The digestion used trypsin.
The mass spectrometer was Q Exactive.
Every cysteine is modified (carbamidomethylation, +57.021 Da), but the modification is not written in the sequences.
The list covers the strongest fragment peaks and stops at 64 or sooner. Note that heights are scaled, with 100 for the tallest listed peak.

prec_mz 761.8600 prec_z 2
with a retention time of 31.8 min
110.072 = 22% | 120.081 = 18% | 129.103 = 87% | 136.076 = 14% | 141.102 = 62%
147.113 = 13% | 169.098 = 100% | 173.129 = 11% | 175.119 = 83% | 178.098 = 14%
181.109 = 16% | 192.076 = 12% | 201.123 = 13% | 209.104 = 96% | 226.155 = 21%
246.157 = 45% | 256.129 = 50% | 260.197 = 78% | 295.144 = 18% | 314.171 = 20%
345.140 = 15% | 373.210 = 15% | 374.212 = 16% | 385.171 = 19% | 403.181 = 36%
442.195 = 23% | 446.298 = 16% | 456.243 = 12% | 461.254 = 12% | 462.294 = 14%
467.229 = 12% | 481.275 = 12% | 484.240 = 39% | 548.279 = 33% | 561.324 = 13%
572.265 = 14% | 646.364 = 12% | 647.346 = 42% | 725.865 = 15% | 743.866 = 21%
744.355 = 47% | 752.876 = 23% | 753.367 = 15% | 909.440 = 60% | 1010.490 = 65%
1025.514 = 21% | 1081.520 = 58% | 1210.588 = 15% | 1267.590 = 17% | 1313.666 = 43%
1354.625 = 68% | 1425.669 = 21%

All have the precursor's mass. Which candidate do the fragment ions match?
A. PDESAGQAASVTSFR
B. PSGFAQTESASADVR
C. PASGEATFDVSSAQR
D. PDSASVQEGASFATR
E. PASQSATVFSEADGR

Option C.

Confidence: 99%
Marked peaks: {"175.12": "y1", "374.21": "y3", "461.25": "y4", "548.28": "y5", "647.35": "y6", "909.44": "y8", "1010.49": "y9", "1081.52": "y10", "1210.59": "y11", "1267.59": "y12", "1354.63": "y13", "1425.67": "y14", "169.10": "b2", "256.13": "b3", "442.20": "b5", "744.36": "y7-H2O", "295.14": "b4-H2O", "141.10": "a2", "345.14": "ASGE internal", "120.08": "immonium F"}